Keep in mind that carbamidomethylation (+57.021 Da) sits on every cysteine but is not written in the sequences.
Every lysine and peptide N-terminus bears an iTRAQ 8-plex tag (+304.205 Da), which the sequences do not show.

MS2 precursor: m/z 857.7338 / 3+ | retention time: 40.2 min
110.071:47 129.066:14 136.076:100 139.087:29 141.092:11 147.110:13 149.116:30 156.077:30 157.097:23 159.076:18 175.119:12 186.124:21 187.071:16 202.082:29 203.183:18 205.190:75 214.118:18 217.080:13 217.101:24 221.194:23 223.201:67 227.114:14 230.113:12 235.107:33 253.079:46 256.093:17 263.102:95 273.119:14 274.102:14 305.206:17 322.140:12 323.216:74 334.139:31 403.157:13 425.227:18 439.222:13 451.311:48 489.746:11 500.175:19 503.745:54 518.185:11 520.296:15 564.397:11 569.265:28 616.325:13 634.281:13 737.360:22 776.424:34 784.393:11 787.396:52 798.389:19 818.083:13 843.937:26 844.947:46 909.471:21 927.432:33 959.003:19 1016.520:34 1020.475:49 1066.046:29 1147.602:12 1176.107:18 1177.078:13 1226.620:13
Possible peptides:
1. YSAGGHEMWLDPADVGENYR (90%)
Modified residues: only the fixed ones
Molecular formula: C106[13C]7H163N30[15N]O36S
From protein: MAM domain-containing protein (C7M84_021446, A0A423S9J4)
Residues: 437-456
Taxon: Penaeus vannamei
Measured neutral mass: 2570.180 Da
What each peak is: 136.076 immonium Y, 503.745 b7^2+, 1020.475 y9, 110.071 immonium H, 569.265 b8^2+, 737.360 y6, 439.222 b6^2+, 175.119 y1

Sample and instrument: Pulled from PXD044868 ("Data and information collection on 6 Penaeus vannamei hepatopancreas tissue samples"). The sample derives from Penaeus vannamei. Recorded for this sample: material: hepatopancreas; treatment: white spot syndrome virus infection; time: 12 h post infection. Digestion protease: trypsin. Instrument | Q Exactive HF.